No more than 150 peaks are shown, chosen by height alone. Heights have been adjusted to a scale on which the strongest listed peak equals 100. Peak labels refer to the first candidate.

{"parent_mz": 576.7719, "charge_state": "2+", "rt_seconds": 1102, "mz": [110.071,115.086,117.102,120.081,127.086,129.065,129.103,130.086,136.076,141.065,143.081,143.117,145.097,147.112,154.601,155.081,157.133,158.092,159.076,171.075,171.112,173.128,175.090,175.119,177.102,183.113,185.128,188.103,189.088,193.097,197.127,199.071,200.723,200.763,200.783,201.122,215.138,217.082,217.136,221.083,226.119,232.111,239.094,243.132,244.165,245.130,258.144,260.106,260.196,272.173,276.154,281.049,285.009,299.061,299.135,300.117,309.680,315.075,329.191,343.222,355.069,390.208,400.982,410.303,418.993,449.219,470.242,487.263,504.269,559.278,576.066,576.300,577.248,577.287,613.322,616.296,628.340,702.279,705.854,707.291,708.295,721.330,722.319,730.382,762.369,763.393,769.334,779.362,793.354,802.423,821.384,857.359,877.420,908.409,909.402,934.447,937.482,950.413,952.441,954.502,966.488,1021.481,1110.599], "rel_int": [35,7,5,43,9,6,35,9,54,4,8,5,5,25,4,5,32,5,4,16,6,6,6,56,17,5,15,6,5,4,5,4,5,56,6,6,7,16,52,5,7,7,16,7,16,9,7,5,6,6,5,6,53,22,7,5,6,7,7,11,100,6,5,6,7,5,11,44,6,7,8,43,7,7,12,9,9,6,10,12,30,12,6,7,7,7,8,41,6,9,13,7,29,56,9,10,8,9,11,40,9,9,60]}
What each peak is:
* 175.119 = y1
* 390.208 = y3
* 487.263 = y4
* 616.296 = y5
* 779.362 = y6
* 908.409 = y7
* 1021.481 = y8
* 245.130 = b2
* 158.092 = y1-NH3
* 470.242 = y4-NH3
* 217.136 = a2
* 136.076 = immonium Y
Best hit: MLEYEPSQR (high)
Precursor mass error: +1.0 ppm
Intensity explained: 23%
Backbone bonds with an ion: 7 of 8
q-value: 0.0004
Protein match: dual-specificity kinase (LOC411812, A0A7M7IL10)
Position in protein: 680-688
Taxon: Apis mellifera
Order not shown by the fragments: S7-Q8

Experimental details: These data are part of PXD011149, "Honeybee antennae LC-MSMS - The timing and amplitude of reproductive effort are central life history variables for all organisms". The sample was taken from Apis mellifera. For digestion, trypsin was used. Mass spectrometer used: Q Exactive.